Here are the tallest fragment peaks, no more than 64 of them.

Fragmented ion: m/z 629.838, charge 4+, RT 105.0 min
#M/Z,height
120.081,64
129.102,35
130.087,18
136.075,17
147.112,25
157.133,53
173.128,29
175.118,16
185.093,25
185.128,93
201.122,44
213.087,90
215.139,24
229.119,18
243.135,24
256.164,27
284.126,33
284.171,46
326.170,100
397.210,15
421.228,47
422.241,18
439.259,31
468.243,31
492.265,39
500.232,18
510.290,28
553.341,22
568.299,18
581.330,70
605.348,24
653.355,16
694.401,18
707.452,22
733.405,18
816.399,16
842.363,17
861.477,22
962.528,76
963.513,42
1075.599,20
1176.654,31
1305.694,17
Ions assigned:
129.102,y1-H2O
130.087,y1-NH3
147.112,y1
157.133,a2
173.128,internal-SL-CO
185.093,internal-PD-CO
185.128,b2
201.122,internal-SL
213.087,internal-PD
215.139,internal-TI
229.119,internal-DL
243.135,internal-LE
256.164,b3
284.126,internal-APD
284.171,y2
326.170,internal-PDL
397.210,internal-APDL
421.228,y3
468.243,b5
492.265,y4
568.299,internal-PDLLE
581.330,b6
605.348,y5
653.355,y11(2+)
694.401,b7
733.405,y6
861.477,y7
962.528,y8
1075.599,y9
1176.654,y10
1305.694,y11
Rank 1: LAAPDLLETSSLETITQQLAHHK, probability 99%
Intensity explained: 79% | Bond coverage: 16 of 22 | Neutral mass: 2515.323 Da

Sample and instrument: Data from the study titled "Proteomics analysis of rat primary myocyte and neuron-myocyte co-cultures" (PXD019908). Sample from Rattus norvegicus. Proteolysis: trypsin. The instrument was Q Exactive.